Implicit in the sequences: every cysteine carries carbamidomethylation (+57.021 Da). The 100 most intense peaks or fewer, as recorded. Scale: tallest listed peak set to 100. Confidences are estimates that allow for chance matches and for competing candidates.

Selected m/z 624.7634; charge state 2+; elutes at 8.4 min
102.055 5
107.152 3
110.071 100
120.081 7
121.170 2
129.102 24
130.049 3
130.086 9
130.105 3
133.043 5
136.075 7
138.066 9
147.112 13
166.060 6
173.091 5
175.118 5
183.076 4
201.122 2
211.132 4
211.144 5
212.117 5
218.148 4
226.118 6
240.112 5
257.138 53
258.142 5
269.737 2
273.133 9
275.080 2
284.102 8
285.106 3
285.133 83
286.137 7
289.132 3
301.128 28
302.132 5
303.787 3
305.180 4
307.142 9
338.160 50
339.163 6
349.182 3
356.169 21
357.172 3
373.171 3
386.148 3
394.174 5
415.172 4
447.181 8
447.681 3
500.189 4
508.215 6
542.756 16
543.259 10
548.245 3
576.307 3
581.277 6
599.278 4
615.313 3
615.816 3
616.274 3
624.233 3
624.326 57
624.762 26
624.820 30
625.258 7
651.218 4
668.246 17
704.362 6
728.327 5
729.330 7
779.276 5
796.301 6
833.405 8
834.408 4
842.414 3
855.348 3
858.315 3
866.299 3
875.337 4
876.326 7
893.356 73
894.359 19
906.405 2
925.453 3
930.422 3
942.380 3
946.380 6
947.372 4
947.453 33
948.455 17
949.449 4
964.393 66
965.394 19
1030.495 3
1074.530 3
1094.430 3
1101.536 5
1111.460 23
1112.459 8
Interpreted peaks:
mz,ion
147.112,y1 +K
307.142,y2 +C
394.174,y3 +S
508.215,y4 +N
668.246,y5 +C
796.301,y6 +Q
893.356,y7 +P
447.181,y7 2+
964.393,y8 +A
1111.460,y9 +F
285.133,b2 +HF
356.169,b3 +A
581.277,b5 +PQ
855.348,b7 +CN
942.380,b8 +S
129.102,y1-H2O
130.086,y1-NH3
289.132,y2-H2O
651.218,y5-NH3
779.276,y6-NH3
876.326,y7-NH3
946.380,y8-H2O
947.372,y8-NH3
1094.430,y9-NH3
338.160,b3-H2O
257.138,a2
624.762,precursor 2+
226.118,internal PQ
275.080,internal CN
386.148,internal PQC
500.189,internal PQCN
110.071,immonium H
120.081,immonium F
133.043,immonium C(cam)
130.105,y1-H2O 13C
258.142,a2 13C
286.137,b2 13C
339.163,b3-H2O 13C
357.172,b3 13C
447.681,y7 2+ 13C
894.359,y7 13C
965.394,y8 13C
1112.459,y9 13C
Proposed peptide: HFAPQCNSCK
P(correct): 0.99
Competing matches: none in contention
Mass error: -4.3 ppm; Explained intensity: 64%; Backbone bonds with an ion: 9 of 9; Measured neutral mass: 1247.512 Da; Stretches of unproven order: none

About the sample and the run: Sample source (organism): Actinia fragacea. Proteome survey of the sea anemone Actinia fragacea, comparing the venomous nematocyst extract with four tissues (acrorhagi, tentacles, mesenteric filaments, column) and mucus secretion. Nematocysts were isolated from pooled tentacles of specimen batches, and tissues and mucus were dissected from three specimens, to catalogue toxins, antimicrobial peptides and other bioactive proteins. Enzyme used for proteolysis: trypsin. Peptides were fragmented with HCD and the spectra were recorded on Q Exactive HF.